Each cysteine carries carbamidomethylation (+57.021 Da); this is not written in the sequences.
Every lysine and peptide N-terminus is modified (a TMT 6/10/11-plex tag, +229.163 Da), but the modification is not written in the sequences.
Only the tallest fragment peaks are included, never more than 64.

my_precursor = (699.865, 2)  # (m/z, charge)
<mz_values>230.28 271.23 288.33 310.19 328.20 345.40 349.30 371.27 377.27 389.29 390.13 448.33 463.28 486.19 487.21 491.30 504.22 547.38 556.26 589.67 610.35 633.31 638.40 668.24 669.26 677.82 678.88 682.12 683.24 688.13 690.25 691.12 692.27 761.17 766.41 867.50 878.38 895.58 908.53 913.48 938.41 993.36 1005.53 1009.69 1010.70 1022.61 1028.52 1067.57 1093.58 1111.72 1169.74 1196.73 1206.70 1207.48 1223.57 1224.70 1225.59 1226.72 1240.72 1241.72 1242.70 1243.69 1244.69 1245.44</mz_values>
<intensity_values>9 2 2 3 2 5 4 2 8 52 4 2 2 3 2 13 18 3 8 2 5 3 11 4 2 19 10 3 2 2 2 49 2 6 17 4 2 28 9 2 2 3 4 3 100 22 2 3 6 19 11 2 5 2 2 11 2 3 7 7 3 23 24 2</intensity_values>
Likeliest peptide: FNFQEN[+0.9840]TIR (99%)
Elemental formula: C60[13C]4H96N15[15N]O19
Monoisotopic mass: 1397.7142 Da
Explained intensity: 69%
Cleavages seen: 8 of 8
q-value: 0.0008
Organism: Paratrimastix pyriformis
Measured neutral mass: 1397.715 Da
Stretches of unproven order: none
Peak labels: 271.23 -> y2-NH3 | 288.33 -> y2 | 349.30 -> a1 | 371.27 -> y3-H2O | 377.27 -> b1 | 389.29 -> y3 | 390.13 -> y3 13C | 463.28 -> a2 | 486.19 -> y4-H2O | 491.30 -> b2 | 504.22 -> y4 | 610.35 -> a3 | 633.31 -> y5 | 638.40 -> b3 | 691.12 -> prec-H2O^2 | 766.41 -> b4 | 867.50 -> a5 | 878.38 -> b5-NH3 | 895.58 -> b5 | 908.53 -> y7 | 993.36 -> b6-NH3 | 1005.53 -> y8-NH3 | 1010.70 -> b6 | 1022.61 -> y8 | 1093.58 -> b7-H2O | 1111.72 -> b7 | 1196.73 -> a8 | 1206.70 -> b8-H2O | 1224.70 -> b8 | 1225.59 -> b8 13C

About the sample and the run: The biological material was derived from Paratrimastix pyriformis. The sample: material: cells; tmt channels: differential centrifugation subcellular fractions (LOPIT). Proteolysis was carried out with trypsin. MS/MS on Orbitrap Fusion, fragmentation by CID. Fragment tolerance: 0.5 m/z.